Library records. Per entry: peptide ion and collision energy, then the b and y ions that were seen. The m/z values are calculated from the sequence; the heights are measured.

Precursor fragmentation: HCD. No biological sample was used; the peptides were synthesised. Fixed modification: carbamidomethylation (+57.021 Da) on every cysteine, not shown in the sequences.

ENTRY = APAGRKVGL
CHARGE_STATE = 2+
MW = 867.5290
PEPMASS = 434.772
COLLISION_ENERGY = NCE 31
mass/charge;intensity;ion
132.102;3;y1
169.097;9;b2
189.123;4;y2
240.134;1;b3
340.714;4;b7^2
350.727;4;y7^2
369.224;3;b8^2
399.253;100;y8^2
581.352;3;b6
629.409;15;y6
680.420;1;b7
700.446;53;y7
797.499;13;y8
//

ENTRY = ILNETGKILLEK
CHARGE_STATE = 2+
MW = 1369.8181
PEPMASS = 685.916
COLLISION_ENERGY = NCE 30
mass/charge;intensity;ion
147.113;16;y1
227.175;71;b2
276.155;18;y2
389.239;23;y3
451.289;1;y8^2
502.324;25;y4
515.811;3;y9^2
572.832;18;y10^2
615.408;19;y5
629.374;36;y11^2
756.425;13;b7
800.524;1;y7
869.509;19;b8
901.572;2;y8
982.593;9;b9
1030.614;2;y9
1095.677;5;b10
1144.657;100;y10
1224.720;3;b11
1257.741;16;y11
//

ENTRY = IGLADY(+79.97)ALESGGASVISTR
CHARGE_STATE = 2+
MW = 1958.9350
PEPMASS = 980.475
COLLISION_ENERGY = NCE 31
mass/charge;intensity;ion
171.113;7;b2
175.119;8;y1
276.167;5;y2
284.197;15;b3
355.234;6;b4
363.199;30;y3
470.261;8;b5
476.283;23;y4
575.351;8;y5
662.383;16;y6
713.291;9;b6
733.420;7;y7
784.328;18;b7
790.442;19;y8
847.463;52;y9
897.412;7;b8
934.495;100;y10
1026.454;6;b9
1063.538;87;y11
1113.486;2;b10
1176.622;58;y12
1247.659;43;y13
1490.689;13;y14
1605.716;15;y15
1676.753;4;y16
//

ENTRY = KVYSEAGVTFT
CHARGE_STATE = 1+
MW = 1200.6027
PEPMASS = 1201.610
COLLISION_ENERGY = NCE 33
mass/charge;intensity;ion
228.171;10;b2
267.134;7;y2
368.182;5;y3
391.234;27;b3
478.266;15;b4
595.309;3;y6
678.346;56;b6
735.367;55;b7
834.436;100;b8
935.483;36;b9
1082.552;23;b10
//

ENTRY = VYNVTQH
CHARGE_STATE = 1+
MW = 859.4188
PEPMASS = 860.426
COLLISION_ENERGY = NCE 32
mass/charge;intensity;ion
156.077;85;y1
263.139;18;b2
284.135;29;y2
377.182;100;b3
385.183;75;y3
476.250;23;b4
484.251;14;y4
577.298;19;b5
598.294;21;y5
705.357;11;b6
761.358;9;y6
//

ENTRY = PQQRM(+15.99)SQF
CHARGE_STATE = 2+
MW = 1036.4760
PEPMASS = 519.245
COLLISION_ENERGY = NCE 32
mass/charge;intensity;ion
166.086;37;y1
226.119;100;b2
372.677;25;b6^2
436.706;86;b7^2
510.278;21;b4
684.313;15;y5
744.346;30;b6
812.372;76;y6
872.404;17;b7
940.431;69;y7
//

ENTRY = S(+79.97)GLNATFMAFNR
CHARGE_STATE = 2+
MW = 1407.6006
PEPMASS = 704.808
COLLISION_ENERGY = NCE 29
mass/charge;intensity;ion
175.119;8;y1
225.027;6;b2
289.162;12;y2
338.111;25;b3
436.230;22;y3
452.154;5;b4
507.267;29;y4
523.191;14;b5
638.308;42;y5
785.376;58;y6
886.424;66;y7
957.461;44;y8
1071.504;100;y9
//

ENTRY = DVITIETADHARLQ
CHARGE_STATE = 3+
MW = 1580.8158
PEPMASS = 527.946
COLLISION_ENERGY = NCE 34
mass/charge;intensity;ion
147.076;65;y1
215.103;98;b2
260.160;6;y2
312.682;13;y5^2
328.187;9;b3
370.196;7;y6^2
405.714;15;y7^2
416.262;18;y3
429.234;6;b4
456.238;49;y8^2
487.299;35;y4
520.760;65;y9^2
577.302;63;y10^2
624.358;78;y5
627.826;100;y11^2
684.367;46;y12^2
739.385;43;y6
810.422;46;y7
911.469;66;y8
1040.512;79;y9
1153.596;17;y10
1254.644;5;y11
//

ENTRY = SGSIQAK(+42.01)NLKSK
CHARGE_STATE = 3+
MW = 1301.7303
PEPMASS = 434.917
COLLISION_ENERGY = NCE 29
mass/charge;intensity;ion
145.061;96;b2
147.113;52;y1
232.093;41;b3
234.145;72;y2
295.187;3;y5^2
362.240;35;y3
380.240;33;y6^2
415.758;68;y7^2
475.324;25;y4
479.788;100;y8^2
536.330;44;y9^2
579.846;55;y10^2
589.367;66;y5
608.356;59;y11^2
759.472;41;y6
830.509;92;y7
958.568;44;y8
//

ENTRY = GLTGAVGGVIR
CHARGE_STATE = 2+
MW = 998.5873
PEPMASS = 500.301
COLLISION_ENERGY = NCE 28
mass/charge;intensity;ion
171.113;51;b2
175.119;10;y1
272.160;27;b3
288.203;7;y2
300.695;4;y6^2
329.182;16;b4
336.214;3;y7^2
364.724;1;y8^2
387.271;3;y3
400.219;20;b5
415.248;30;y9^2
444.293;17;y4
499.287;7;b6
501.314;100;y5
600.383;51;y6
671.420;17;y7
728.441;38;y8
829.489;26;y9
//